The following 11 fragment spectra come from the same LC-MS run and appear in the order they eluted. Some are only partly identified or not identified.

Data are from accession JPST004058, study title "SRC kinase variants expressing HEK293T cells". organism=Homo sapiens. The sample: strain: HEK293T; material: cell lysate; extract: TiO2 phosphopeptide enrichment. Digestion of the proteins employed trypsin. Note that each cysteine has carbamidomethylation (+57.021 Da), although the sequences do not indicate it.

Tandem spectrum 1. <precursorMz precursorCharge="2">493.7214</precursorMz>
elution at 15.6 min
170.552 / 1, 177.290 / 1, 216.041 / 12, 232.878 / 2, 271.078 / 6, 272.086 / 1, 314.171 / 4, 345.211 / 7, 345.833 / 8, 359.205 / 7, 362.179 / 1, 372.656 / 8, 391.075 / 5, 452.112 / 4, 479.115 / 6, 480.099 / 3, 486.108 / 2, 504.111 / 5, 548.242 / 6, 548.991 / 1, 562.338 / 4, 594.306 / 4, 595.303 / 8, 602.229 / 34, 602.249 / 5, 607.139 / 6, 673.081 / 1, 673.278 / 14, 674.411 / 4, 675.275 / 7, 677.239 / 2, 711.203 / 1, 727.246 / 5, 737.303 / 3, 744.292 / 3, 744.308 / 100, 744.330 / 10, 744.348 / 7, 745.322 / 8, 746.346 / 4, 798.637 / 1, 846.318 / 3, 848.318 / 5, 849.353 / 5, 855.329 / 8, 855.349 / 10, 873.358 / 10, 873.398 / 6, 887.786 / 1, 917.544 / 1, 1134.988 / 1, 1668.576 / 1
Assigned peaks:
immonium Y(ph)	216.041
b3	314.171
y3	359.205
y6++	372.656
y4	602.229
y5	673.278
y6	744.308
y7-H2O	855.349
y7	873.358
Peptide call: LEAAY[Phospho]SPR
Match probability: 99%
Calculated monoisotopic mass: 985.4270 Da; Share of listed intensity explained: 53%

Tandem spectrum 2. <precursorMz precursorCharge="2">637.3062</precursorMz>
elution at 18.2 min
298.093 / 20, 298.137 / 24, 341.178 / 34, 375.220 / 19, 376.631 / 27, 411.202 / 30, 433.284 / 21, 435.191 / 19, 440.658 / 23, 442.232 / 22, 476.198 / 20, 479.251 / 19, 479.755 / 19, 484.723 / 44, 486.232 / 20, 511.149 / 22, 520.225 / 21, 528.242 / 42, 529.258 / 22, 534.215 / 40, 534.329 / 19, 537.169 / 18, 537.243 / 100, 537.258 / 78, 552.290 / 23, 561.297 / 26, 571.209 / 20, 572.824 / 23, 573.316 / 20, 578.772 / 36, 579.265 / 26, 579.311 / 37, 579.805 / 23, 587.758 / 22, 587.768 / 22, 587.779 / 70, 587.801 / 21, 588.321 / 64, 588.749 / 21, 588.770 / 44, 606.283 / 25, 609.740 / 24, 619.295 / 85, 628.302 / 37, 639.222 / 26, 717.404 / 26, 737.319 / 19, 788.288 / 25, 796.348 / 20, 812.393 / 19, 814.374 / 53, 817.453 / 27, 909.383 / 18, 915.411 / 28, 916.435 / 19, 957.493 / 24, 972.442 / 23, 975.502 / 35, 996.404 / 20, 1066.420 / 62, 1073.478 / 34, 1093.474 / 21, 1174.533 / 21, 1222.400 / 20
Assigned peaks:
b4-H2O	341.178
b5-H2O	442.232
y10-H2O++	528.242
b6-H2O	529.258
y10++	537.243
y11-H2O++	578.772
y11-NH3++	579.265
y11++	587.768
precursor-H3PO4++	588.321
precursor-H2O++	628.302
y7-H2O	796.348
y7	814.374
y8	915.411
b10-H3PO4	916.435
y9	972.442
y10-H3PO4	975.502
b10-H2O	996.404
y10	1073.478
y11	1174.533
Peptide call: VTTGTSNT[Phospho]TAIK
Match probability: 45%
Could also be: VTTGTSNTT[Phospho]AIK - 30%; VTTGTS[Phospho]NTTAIK - 20%

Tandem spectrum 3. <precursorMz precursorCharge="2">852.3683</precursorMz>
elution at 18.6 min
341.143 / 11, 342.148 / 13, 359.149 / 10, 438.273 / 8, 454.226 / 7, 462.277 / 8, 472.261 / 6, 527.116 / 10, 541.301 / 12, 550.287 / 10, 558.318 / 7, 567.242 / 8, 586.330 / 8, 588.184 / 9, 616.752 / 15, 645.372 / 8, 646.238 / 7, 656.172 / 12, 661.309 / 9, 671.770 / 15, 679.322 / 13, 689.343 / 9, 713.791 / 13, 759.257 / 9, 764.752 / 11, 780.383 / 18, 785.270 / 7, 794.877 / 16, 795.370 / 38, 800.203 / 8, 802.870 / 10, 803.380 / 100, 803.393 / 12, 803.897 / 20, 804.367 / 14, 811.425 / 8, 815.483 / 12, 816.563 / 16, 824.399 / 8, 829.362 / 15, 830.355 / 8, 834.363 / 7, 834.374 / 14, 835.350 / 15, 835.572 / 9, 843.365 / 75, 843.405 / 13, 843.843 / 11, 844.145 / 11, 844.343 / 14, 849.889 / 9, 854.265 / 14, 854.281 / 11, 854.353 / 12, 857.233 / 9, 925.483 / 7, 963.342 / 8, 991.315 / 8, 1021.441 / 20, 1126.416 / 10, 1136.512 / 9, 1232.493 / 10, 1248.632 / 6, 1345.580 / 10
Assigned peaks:
b3-H2O	341.143
b3	359.149
b4-H2O	454.226
y4	550.287
y10++	616.752
y5-H2O	661.309
y5	679.322
precursor-H3PO4++	803.380
precursor-H2O++	843.365
precursor-NH3++	843.843
precursor-NH3++ M+1	844.343
y9-H3PO4	1021.441
y10	1232.493
y11	1345.580
Peptide call: ETQIITGS[Phospho]DESCRK
Match probability: 55%
Could also be: ETQIIT[Phospho]GSDESCRK - 30%; ETQIITGSDES[Phospho]CRK - 5%

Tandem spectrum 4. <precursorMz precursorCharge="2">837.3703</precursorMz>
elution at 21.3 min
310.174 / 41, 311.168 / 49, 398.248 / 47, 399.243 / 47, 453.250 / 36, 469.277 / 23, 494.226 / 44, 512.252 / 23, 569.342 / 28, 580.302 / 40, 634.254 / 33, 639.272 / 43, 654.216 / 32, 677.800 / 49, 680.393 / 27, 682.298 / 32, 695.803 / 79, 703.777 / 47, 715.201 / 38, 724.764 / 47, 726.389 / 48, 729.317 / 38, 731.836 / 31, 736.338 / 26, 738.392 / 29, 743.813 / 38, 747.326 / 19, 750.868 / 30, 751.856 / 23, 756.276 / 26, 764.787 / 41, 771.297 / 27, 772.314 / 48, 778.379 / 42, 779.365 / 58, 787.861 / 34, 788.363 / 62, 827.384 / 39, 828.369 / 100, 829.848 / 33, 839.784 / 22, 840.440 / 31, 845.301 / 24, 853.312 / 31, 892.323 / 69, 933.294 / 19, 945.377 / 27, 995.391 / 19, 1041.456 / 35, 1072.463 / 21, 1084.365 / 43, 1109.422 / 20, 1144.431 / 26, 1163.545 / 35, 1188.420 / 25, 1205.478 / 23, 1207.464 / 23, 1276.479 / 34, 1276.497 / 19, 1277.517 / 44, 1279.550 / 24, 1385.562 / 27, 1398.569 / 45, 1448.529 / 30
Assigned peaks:
y2	310.174
b4	398.248
b5	469.277
y4-H3PO4	494.226
b6-NH3	580.302
y13-H3PO4++	731.836
y12-NH3++	743.813
y13-NH3++	772.314
precursor-H2O++	828.369
y6	892.323
y9-NH3	1188.420
y9	1205.478
y10	1276.497
Peptide call: IGNLAQQGHYDS[Phospho]YK
Match probability: 80%
Could also be: IGNLAQQGHY[Phospho]DSYK - 5%

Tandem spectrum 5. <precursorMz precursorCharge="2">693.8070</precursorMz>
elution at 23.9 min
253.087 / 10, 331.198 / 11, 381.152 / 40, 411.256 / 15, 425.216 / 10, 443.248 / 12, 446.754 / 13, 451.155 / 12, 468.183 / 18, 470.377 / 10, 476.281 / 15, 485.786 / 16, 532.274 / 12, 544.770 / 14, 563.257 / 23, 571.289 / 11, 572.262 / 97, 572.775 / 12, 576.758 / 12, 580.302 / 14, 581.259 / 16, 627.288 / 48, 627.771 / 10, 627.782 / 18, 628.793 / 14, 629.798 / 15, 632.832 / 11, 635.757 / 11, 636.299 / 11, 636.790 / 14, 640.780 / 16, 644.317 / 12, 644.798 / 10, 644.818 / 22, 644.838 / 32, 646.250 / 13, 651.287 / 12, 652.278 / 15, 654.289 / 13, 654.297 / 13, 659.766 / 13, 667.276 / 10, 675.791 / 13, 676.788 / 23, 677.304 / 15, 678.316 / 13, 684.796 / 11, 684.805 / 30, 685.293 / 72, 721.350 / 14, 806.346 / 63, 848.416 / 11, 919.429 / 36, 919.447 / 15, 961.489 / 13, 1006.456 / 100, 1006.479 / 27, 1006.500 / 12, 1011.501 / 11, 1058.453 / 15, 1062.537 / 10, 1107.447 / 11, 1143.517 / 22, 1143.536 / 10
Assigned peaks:
b3	381.152
internal HSIS	425.216
b4-NH3	451.155
b4	468.183
y4	476.281
b5-H2O	563.257
y9++	572.262
b5	581.259
y10-H2O++	627.288
y10-NH3++	627.782
y10++	636.299
precursor-H3PO4++	644.818
precursor-H2O++	684.796
precursor-NH3++	685.293
y6	806.346
y7	919.429
y8	1006.456
b9-H2O	1107.447
y9	1143.517
Peptide call: DQHSISY[Phospho]TLSR
Match probability: 99%
Calculated monoisotopic mass: 1385.5977 Da; Share of listed intensity explained: 51%

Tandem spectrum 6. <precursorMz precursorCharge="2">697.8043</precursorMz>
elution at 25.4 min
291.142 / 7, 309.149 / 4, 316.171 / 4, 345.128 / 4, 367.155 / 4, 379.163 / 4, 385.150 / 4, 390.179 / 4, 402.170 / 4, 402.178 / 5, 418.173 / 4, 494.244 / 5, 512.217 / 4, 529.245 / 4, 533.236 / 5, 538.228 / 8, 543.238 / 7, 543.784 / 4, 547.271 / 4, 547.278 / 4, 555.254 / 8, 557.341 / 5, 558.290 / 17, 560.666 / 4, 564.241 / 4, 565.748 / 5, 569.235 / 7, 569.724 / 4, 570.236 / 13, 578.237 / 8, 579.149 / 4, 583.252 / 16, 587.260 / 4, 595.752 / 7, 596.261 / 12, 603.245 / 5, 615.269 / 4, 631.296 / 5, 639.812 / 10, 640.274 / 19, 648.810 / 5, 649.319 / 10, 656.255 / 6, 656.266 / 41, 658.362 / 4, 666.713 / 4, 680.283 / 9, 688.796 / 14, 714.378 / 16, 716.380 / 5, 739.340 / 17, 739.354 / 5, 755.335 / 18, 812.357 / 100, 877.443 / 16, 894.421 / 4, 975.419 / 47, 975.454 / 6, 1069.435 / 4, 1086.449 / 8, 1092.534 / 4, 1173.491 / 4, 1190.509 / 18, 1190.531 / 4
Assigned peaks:
internal SQY	379.163
b4-H2O	402.178
y4	512.217
y10-H2O++	543.238
a5	555.254
y6-H3PO4	558.290
y5	569.235
b5	583.252
b6	640.274
precursor-H3PO4++	648.810
y6	656.266
precursor-H2O++	688.796
y8-H3PO4	714.378
b7	739.340
y7	755.335
y8	812.357
y9-H3PO4	877.443
y9	975.419
y10-NH3	1086.449
y11-H3PO4	1092.534
y11-NH3	1173.491
y11	1190.509
Peptide call: GFSQYGVSGS[Phospho]PTK
Match probability: 75%
Could also be: GFSQYGVSGSPT[Phospho]K - 20%

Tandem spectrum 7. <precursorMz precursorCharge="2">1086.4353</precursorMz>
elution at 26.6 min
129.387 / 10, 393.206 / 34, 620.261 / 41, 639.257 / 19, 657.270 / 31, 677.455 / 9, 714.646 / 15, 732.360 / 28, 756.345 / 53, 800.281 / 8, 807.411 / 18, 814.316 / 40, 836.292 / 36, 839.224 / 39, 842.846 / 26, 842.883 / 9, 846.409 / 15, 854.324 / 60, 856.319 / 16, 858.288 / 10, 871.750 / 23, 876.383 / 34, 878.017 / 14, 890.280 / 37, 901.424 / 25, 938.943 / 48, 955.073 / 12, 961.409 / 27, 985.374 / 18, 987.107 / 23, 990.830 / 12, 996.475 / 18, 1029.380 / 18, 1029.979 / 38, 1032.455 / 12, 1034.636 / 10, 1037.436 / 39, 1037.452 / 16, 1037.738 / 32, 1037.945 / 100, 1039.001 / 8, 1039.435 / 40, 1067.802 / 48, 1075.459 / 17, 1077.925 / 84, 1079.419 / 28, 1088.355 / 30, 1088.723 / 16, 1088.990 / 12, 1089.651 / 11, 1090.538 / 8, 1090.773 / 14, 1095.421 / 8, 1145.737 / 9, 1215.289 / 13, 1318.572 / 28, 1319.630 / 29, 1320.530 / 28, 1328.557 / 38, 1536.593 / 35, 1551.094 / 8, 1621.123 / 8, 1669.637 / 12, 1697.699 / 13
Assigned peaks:
b6-H3PO4	657.270
y6	732.360
b7-H3PO4	756.345
b7-H2O	836.292
y7	846.409
b7	854.324
y8	961.409
precursor-H3PO4++	1037.452
y9	1075.459
precursor-NH3++	1077.925
b9-H2O	1079.419
y11	1318.572
b13-NH3	1536.593
Peptide call: T[Phospho]EDESLVENNDNIDEEAR
Match probability: 70%
Could also be: TEDES[Phospho]LVENNDNIDEEAR - 15%

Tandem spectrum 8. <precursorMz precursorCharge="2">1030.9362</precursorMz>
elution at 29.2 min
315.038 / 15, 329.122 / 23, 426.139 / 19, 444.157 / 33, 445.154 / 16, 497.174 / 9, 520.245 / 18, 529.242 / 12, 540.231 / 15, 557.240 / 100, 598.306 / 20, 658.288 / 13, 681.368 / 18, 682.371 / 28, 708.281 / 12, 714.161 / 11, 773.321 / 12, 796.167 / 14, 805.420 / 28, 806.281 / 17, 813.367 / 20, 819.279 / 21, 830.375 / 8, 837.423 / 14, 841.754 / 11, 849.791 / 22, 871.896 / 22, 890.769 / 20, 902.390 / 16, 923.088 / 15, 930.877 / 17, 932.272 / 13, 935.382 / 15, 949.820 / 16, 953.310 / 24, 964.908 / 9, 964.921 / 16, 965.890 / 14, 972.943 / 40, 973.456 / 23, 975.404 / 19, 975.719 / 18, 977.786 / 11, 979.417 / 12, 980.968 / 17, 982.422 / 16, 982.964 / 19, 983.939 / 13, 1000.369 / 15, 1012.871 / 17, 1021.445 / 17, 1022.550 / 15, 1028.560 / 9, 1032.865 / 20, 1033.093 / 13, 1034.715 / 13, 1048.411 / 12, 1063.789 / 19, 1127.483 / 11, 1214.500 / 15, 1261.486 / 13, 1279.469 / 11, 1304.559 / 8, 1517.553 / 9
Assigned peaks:
b3-H2O	426.139
b3	444.157
a4	529.242
b4	557.240
y6	681.368
y8-H3PO4	837.423
y15++	930.877
y8	935.382
y16-NH3++	965.890
Peptide call: ISY[Phospho]IPDEEVSS[Phospho]PSPPQR
Match probability: 60%
Could also be: ISY[Phospho]IPDEEVS[Phospho]SPSPPQR - 25%; something unlisted - 15%

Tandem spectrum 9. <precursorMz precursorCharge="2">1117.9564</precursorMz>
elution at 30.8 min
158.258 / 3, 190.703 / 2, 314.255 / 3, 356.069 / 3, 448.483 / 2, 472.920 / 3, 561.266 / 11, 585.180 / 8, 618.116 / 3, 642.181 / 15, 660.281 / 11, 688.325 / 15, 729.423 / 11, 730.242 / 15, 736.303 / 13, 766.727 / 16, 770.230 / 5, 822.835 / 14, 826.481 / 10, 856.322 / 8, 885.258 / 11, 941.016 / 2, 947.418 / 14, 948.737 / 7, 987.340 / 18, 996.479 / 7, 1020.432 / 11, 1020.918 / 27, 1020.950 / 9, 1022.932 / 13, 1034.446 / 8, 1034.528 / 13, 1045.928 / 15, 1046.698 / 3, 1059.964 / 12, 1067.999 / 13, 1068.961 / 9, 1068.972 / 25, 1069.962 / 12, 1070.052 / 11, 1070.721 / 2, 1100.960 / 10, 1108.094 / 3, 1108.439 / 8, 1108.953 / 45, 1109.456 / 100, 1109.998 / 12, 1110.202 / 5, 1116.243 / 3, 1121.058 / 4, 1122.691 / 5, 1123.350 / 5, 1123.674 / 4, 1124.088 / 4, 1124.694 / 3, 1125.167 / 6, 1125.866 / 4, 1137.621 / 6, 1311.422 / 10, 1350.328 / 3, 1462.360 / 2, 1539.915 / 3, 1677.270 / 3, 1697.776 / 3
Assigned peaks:
internal PY[Phospho]GED	642.181
y6	729.423
b6	770.230
y7	826.481
b7	885.258
y16-H3PO4++	947.418
precursor-H3PO4++	1068.972
precursor-H2O++	1108.953
precursor-NH3++	1109.456
y10-H3PO4	1137.621
Peptide call: ENPY[Phospho]GEDDNKS[Phospho]PFPLQPK
Match probability: 90%
Calculated monoisotopic mass: 2233.8970 Da; Share of listed intensity explained: 36%

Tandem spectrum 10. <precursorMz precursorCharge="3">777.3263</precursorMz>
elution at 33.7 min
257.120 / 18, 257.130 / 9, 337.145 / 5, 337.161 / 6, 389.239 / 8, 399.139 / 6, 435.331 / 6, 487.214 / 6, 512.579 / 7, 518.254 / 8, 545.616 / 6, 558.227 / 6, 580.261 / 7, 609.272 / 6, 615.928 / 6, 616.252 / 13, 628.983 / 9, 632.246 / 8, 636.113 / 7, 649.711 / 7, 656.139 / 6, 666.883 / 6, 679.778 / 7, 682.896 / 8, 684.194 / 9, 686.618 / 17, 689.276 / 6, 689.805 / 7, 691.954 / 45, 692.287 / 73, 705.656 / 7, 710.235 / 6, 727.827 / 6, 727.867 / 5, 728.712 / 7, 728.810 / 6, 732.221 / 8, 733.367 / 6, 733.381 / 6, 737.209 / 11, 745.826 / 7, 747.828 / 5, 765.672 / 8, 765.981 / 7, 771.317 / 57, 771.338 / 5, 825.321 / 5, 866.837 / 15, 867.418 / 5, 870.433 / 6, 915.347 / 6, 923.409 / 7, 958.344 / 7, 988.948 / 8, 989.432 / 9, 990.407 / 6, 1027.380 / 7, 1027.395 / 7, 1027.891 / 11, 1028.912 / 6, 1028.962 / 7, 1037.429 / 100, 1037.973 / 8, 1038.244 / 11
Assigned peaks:
b2	257.120
b3-NH3	337.145
y3	389.239
y9++	580.261
y11-H2O++	679.778
y16+++	691.954
y16+++ M+1	692.287
y6	733.367
precursor-H2O+++	771.317
y13++	866.837
y7	870.433
b16-NH3++	1027.380
y16-NH3++	1028.912
y16++	1037.429
Peptide call: QQPMIY[Phospho]ICGECHTENEIK
Match probability: 90%
Calculated monoisotopic mass: 2328.9578 Da; Share of listed intensity explained: 50%

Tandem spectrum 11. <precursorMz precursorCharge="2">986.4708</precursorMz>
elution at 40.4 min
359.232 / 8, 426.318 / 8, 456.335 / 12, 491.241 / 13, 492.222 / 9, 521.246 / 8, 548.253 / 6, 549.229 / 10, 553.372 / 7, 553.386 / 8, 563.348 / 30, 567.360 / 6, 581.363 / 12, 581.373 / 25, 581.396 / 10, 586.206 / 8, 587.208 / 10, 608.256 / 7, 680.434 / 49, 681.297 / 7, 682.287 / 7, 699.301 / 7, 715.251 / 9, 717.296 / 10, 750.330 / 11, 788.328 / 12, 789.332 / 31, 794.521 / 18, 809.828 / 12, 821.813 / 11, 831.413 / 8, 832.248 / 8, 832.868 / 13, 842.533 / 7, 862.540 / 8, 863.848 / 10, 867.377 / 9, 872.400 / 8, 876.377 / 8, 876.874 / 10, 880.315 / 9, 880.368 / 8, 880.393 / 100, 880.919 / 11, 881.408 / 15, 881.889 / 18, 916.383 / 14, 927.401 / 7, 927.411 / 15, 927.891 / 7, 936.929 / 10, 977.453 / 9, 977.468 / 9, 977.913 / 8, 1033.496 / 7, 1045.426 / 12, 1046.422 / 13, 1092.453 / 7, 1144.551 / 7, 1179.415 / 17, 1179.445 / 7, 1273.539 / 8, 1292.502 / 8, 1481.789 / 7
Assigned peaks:
y4	491.241
a6	553.372
b6-H2O	563.348
b6	581.363
b7	680.434
b9-H2O	862.540
y15++	880.393
y16++	936.929
precursor-H2O++	977.468
y9	1179.415
y10	1292.502
Peptide call: VLPASLVISDDY[Phospho]QTENK
Match probability: 65%
Could also be: VLPASLVIS[Phospho]DDYQTENK - 25%